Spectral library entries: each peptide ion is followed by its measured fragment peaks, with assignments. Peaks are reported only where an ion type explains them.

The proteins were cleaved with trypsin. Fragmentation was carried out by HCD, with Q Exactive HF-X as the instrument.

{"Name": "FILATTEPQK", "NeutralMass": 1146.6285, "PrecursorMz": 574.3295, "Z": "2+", "productMz": [120.083, 129.104, 130.088, 147.115, 157.136, 185.131, 226.122, 233.168, 261.163, 372.229, 374.250, 435.248, 483.260, 501.270, 703.370, 756.397, 774.408, 869.485, 887.494], "RelativeIntensity": [555, 208, 75, 143, 58, 56, 105, 1000, 461, 536, 78, 43, 36, 38, 233, 33, 328, 50, 602], "assignment": ["F immonium", "y1-H2O", "y1-NH3", "y1", "int LA-CO", "int LA", "int PQ", "a2", "b2", "y3", "b3", "y8-H2O 2+", "y4-H2O", "y4", "y6", "y7-H2O", "y7", "y8-H2O", "y8"]}
Probability correct: 99%

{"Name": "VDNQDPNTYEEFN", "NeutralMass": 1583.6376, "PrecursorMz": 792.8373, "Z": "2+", "productMz": [101.072, 102.057, 120.083, 133.063, 136.077, 212.106, 215.106, 243.112, 249.126, 263.106, 265.121, 277.121, 280.133, 293.117, 295.144, 313.155, 329.149, 358.141, 409.175, 422.163, 457.210, 473.168, 555.211, 572.235, 605.260, 866.377, 867.368, 884.382, 996.410, 1013.445, 1030.427, 1047.453, 1176.491, 1305.533], "RelativeIntensity": [48, 108, 1000, 687, 189, 52, 59, 82, 81, 169, 52, 53, 504, 101, 53, 106, 72, 104, 48, 118, 54, 72, 89, 248, 100, 65, 61, 94, 55, 94, 67, 62, 49, 54], "assignment": ["Q immonium", "E immonium", "F immonium", "y1", "Y immonium", "int PN", "b2", "int NQ", "int EF-CO", "y2-NH3", "int TY", "int EF", "y2", "int YE", "int PNT-H2O", "int PNT", "b3", "int DNQ", "y3", "int YEE", "b4", "int DNQD", "b5-NH3", "b5", "int PNTYE", "b8-H2O", "b8-NH3", "b8", "y8-NH3", "y8", "b9-NH3", "b9", "b10", "b11"]}
Probability correct: 99%

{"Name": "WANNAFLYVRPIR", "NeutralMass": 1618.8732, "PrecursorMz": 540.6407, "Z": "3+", "productMz": [120.082, 136.077, 159.094, 175.121, 230.132, 258.127, 300.134, 385.262, 402.255, 458.796, 532.331, 534.963, 535.296, 567.850, 624.872, 673.382, 681.894, 708.903, 717.413, 786.467, 899.560, 1046.622], "RelativeIntensity": [109, 38, 765, 178, 223, 109, 51, 77, 61, 104, 187, 102, 143, 200, 289, 110, 872, 124, 1000, 72, 51, 43], "assignment": ["F immonium", "Y immonium", "W immonium", "y1", "a2", "b2", "int ANN", "y3", "y6 2+", "y7 2+", "y8 2+", "parent-NH3 3+", "parent-NH3 3+ isotope", "y9 2+", "y10 2+", "y11-NH3 2+", "y11 2+", "y12-NH3 2+", "y12 2+", "y6-NH3", "y7-NH3", "y8-NH3"]}
Probability correct: 98%

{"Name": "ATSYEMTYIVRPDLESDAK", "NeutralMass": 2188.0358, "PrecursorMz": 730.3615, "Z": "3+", "productMz": [104.054, 129.104, 130.088, 136.077, 145.099, 147.115, 155.083, 173.094, 201.126, 218.153, 223.111, 229.121, 242.116, 251.105, 265.121, 293.117, 380.150, 420.213, 565.307, 621.841, 662.341, 694.382, 703.377, 753.903, 819.424, 874.420, 874.946, 875.435, 883.947, 965.482, 1008.995], "RelativeIntensity": [123, 462, 211, 534, 572, 616, 354, 562, 186, 764, 536, 119, 476, 249, 258, 417, 222, 185, 135, 203, 150, 145, 345, 564, 926, 219, 192, 242, 1000, 521, 846], "assignment": ["M immonium", "y1-H2O", "y1-NH3", "Y immonium", "a2", "y1", "b2-H2O", "b2", "y2-NH3", "y2", "int SY-CO", "int DL", "b3-H2O", "int SY", "int TY", "int YE", "int SYE", "y4", "y10 2+", "y11 2+", "y6", "y12-H2O 2+", "y12 2+", "y13 2+", "y14 2+", "y8", "y15-H2O 2+", "y15-NH3 2+", "y15 2+", "y16 2+", "y17 2+"]}
Probability correct: 99%

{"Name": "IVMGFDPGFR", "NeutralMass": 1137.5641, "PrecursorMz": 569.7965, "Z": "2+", "productMz": [104.055, 120.083, 175.121, 185.167, 213.162, 459.242, 476.268, 738.364, 795.389, 926.430], "RelativeIntensity": [86, 128, 148, 662, 351, 65, 1000, 40, 245, 405], "assignment": ["M immonium", "F immonium", "y1", "a2", "b2", "y4-NH3", "y4", "y6", "y7", "y8"]}
Probability correct: 99%

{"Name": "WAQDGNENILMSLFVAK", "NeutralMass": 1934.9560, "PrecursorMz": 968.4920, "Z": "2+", "productMz": [101.073, 120.083, 129.104, 130.088, 147.115, 159.094, 200.142, 218.153, 230.132, 258.127, 317.222, 348.196, 369.158, 386.187, 464.293, 484.190, 501.217, 577.378, 664.411, 795.453, 830.933, 908.538, 1021.623, 1135.672, 1264.713, 1435.783, 1550.809], "RelativeIntensity": [477, 180, 390, 177, 420, 652, 183, 675, 372, 447, 462, 398, 168, 317, 533, 205, 184, 217, 634, 639, 305, 1000, 284, 465, 254, 340, 476], "assignment": ["Q immonium", "F immonium", "y1-H2O", "y1-NH3", "y1", "W immonium", "y2-H2O", "y2", "a2", "b2", "y3", "int SLF", "b3-NH3", "b3", "y4", "b4-NH3", "b4", "y5", "y6", "y7", "y15-H2O 2+", "y8", "y9", "y10", "y11", "y13", "y14"]}
Probability correct: 90%